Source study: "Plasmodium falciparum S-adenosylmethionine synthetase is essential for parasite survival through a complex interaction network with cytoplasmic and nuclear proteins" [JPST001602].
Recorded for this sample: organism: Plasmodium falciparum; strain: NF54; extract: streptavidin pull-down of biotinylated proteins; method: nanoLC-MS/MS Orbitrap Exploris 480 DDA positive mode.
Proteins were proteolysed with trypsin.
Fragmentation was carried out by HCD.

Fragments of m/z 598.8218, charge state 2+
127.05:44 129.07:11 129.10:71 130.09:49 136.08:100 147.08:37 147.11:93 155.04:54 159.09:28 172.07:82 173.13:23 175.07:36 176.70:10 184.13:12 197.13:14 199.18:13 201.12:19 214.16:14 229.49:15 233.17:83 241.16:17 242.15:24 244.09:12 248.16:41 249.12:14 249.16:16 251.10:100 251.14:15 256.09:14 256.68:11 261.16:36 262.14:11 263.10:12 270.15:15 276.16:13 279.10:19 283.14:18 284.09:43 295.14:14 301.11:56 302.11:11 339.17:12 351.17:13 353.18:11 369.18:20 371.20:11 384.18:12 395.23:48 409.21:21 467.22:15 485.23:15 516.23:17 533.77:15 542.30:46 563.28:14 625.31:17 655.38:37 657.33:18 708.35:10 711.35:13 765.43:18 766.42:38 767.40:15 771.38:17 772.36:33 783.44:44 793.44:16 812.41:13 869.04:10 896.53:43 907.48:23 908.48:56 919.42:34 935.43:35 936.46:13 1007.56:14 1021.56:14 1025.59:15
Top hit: GNELQIFFTK (confidence 99%)
PTMs: none
Chemical formula: C56H85N13O16
Theoretical neutral mass: 1195.6237 Da
Error: +4.4 ppm
Bonds covered: 8 of 9
Observed mass: 1195.629 Da
Order not fixed by the main ion series: G1-N2
Labelled peaks: y1 = 147.11, y2 = 248.16, y3 = 395.23, y4 = 542.30, y5 = 655.38, y6 = 783.44, y7 = 896.53, b2 = 172.07, b3 = 301.11, y1-18 = 129.10, y1-17 = 130.09, y6-18 = 765.43, y6-17 = 766.42, y8-18 = 1007.56, b2-17 = 155.04, b3-17 = 284.09, internal ELQ-18 = 353.18, internal ELQ = 371.20